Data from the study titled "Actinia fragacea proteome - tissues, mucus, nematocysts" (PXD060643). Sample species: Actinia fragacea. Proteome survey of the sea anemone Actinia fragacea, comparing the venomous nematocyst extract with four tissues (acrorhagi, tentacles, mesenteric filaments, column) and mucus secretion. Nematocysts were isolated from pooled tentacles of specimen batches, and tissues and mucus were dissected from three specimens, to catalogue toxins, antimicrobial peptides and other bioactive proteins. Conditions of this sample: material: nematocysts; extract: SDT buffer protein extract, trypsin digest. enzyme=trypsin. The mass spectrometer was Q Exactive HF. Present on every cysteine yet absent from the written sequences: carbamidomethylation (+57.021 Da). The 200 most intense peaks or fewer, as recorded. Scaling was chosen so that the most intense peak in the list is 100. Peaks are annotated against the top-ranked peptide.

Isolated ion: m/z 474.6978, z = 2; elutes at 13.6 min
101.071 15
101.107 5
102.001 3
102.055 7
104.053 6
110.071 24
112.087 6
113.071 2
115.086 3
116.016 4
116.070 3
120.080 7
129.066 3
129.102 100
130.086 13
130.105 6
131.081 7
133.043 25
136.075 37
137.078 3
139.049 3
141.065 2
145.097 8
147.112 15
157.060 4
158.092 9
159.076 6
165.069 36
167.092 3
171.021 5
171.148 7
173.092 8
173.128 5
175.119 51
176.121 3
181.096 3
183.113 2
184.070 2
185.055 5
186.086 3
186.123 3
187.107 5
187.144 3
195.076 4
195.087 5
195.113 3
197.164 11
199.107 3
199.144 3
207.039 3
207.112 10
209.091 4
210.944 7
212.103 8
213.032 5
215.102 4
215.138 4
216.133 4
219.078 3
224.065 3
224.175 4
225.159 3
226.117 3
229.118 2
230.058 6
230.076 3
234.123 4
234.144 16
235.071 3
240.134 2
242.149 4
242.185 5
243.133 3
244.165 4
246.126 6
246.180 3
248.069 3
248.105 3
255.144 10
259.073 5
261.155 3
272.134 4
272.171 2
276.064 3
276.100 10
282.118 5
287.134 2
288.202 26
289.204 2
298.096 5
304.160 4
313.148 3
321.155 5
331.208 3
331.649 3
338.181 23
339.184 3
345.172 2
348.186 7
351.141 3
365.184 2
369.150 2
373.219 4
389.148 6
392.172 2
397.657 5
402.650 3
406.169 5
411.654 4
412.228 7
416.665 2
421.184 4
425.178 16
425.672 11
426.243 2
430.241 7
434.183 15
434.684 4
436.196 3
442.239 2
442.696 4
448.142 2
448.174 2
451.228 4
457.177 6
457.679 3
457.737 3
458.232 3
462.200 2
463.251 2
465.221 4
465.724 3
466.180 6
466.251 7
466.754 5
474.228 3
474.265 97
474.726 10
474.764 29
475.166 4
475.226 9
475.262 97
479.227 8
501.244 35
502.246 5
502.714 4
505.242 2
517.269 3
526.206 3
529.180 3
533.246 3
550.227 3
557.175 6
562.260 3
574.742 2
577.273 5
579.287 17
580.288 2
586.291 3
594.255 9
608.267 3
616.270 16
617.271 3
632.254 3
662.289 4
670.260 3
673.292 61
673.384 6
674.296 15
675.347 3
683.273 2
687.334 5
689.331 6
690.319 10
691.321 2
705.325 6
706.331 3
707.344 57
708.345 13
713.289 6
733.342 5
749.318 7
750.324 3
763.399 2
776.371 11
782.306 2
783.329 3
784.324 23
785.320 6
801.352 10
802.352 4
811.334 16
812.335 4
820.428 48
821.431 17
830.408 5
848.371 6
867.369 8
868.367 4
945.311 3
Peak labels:
- 175.119: y1
- 338.181: y2
- 501.244: y3
- 616.270: y4
- 673.292: y5
- 801.352: y6
- 276.100: b2
- 158.092: y1-NH3
- 321.155: y2-NH3
- 784.324: y6-NH3
- 392.172: y6-H2O^2+
- 212.103: b2-CH4SO
- 259.073: b2-NH3
- 248.105: a2
- 442.696: precursor-CH4SO^2+
- 466.180: precursor-NH3^2+
- 101.071: Imm-Q
- 104.053: Imm-M
- 112.087: Imm-R-NH3
- 136.075: Imm-Y
- 137.078: Imm-Y isotope
- 176.121: y1 isotope
- 339.184: y2 isotope
- 502.246: y3 isotope
- 617.271: y4 isotope
- 674.296: y5 isotope
- 785.320: y6-NH3 isotope
- 802.352: y6 isotope
Possible identities:
- M[Oxidation]QGDYYR - 99%
Modified residues: oxidation on M1
Precursor mass error: +0.3 ppm
Backbone bonds with an ion: 6 of 6
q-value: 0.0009
Order not shown by the fragments: none
Probable second peptide in the scan: KLQQFER, 2+, precursor 474.77. Ions: b2 242.185, y2 304.160, y3 451.228, y4 579.287, y5 707.344, y6 820.428